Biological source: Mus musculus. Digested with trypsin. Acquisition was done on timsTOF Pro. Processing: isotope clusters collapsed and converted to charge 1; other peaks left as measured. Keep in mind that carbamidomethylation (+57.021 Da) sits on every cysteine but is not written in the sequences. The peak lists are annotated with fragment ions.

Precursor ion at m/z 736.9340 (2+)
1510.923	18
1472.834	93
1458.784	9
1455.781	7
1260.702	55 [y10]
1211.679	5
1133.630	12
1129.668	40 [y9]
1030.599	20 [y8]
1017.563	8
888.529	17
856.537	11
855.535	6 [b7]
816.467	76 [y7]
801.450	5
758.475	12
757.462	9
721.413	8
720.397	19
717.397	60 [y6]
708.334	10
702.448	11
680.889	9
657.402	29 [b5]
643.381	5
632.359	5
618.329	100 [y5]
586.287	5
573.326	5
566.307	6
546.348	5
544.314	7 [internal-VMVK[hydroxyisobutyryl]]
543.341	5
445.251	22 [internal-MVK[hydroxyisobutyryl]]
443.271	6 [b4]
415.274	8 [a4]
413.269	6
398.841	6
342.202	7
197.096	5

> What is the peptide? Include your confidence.
  LVMVK[hydroxyisobutyryl]VVPTCLK (confidence 0.90)

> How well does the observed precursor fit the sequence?
Theoretical m/z = 736.9326, thus error = +1.9 ppm.

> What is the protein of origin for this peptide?
Interferon regulatory factor 3 (Irf3, P70671), residues 355 to 366.

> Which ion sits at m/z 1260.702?
The peak at m/z 1260.702 is the ion y10, which here means the last 10 residues (MVKVVPTCLK), charge 1+.